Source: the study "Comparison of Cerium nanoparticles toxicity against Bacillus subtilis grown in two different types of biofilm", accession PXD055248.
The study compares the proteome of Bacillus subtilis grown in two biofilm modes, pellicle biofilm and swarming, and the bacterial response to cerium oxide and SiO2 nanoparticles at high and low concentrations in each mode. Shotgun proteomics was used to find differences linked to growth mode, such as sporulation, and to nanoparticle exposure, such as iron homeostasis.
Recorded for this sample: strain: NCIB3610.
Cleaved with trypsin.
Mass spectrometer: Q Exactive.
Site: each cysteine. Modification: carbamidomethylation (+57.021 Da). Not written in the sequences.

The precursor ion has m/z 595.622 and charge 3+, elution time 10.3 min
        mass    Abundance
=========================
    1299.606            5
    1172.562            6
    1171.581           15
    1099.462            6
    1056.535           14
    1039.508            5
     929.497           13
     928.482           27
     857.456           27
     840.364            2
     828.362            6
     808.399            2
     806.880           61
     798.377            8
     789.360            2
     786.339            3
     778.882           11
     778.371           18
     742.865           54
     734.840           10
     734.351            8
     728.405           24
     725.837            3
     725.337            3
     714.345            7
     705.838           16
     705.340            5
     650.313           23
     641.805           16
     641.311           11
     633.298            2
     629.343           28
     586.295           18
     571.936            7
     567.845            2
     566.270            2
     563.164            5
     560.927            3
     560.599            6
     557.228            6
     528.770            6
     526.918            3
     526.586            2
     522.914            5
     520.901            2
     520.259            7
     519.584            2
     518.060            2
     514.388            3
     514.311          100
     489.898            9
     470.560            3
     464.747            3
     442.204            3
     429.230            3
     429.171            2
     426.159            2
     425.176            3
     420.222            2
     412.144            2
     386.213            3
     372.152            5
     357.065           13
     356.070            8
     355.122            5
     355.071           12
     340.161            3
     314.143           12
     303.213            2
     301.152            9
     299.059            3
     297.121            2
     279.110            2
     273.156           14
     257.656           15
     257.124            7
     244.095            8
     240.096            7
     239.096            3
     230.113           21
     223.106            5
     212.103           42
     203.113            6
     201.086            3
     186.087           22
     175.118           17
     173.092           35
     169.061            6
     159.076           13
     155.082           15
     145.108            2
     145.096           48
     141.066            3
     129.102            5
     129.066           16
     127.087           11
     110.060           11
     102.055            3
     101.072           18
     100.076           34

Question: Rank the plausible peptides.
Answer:
1. ATGAGQQDQAEVDPNKR, 0.99

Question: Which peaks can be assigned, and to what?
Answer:
101.072	Imm-Q
102.055	Imm-E
129.066	internal-GA
141.066	internal-TG-H2O
145.096	a2
155.082	b2-H2O
159.076	internal-TG
173.092	b2
175.118	y1
186.087	internal-GQ
201.086	internal-AE
212.103	b3-H2O
230.113	b3
257.124	internal-QQ
257.656	y4^2
273.156	a4
301.152	b4
303.213	y2
314.143	internal-GQQ
340.161	b5-H2O
372.152	internal-QQD
420.222	y7-H2O^2
429.171	internal-GQQD
429.230	y7^2
464.747	y8^2
514.311	y4
520.259	y9-NH3^2
528.770	y9^2
586.295	y10^2
629.343	y5
641.311	y11-H2O^2
641.805	y11-NH3^2
650.313	y11^2
705.340	y12-H2O^2
705.838	y12-NH3^2
714.345	y12^2
728.405	y6
734.351	y13-NH3^2
742.865	y13^2
778.371	y14^2
798.377	y15-NH3^2
806.880	y15^2
840.364	b9-NH3
857.456	y7
928.482	y8
1039.508	y9-NH3
1056.535	y9
1171.581	y10
1299.606	y11

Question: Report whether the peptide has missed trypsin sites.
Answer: 1, on the C-terminal side of K16.